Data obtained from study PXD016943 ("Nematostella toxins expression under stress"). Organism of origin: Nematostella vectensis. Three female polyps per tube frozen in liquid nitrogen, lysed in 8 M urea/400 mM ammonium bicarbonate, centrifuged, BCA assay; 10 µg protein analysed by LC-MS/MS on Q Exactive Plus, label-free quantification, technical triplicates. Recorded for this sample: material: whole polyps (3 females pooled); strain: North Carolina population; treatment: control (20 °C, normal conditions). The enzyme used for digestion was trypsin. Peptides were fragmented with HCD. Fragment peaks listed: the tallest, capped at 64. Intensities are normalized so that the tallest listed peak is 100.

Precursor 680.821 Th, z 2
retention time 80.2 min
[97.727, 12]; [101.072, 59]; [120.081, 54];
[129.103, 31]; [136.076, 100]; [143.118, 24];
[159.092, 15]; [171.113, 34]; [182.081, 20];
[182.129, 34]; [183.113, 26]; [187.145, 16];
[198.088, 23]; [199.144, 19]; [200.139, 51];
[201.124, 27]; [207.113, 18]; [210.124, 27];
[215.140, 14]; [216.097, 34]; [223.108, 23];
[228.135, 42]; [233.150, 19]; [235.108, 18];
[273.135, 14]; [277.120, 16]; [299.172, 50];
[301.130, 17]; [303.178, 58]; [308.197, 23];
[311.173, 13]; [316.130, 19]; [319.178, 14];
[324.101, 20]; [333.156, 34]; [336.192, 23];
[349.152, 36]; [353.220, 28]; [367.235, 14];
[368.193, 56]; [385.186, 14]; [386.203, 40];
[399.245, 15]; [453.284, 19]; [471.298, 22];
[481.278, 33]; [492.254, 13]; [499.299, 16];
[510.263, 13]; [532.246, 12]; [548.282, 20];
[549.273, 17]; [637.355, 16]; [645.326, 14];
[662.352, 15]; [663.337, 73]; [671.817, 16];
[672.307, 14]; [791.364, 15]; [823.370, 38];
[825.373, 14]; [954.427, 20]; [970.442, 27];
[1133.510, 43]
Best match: QVYFSNFGDQR, probability 90%
Calculated mass: 1359.6208 Da
Explained intensity: 33%
Bonds covered: 4 of 10
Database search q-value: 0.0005
Protein match: Peptidase S9 prolyl oligopeptidase catalytic domain-containing protein (NEMVEDRAFT_v1g163628, A7RWV1)
Taxon: Nematostella vectensis
Residues the ladder does not order: Q1-V2, S5-D9, Q10-R11
Marked peaks: a1 101.072, immonium F 120.081, immonium Y 136.076, a2 200.139, b2-H2O 210.124, b2 228.135, y2 303.178, int. FSN 349.152, parent-H2O++ 671.817, parent-NH3++ 672.307, y7 823.370, y8 970.442, y9 1133.510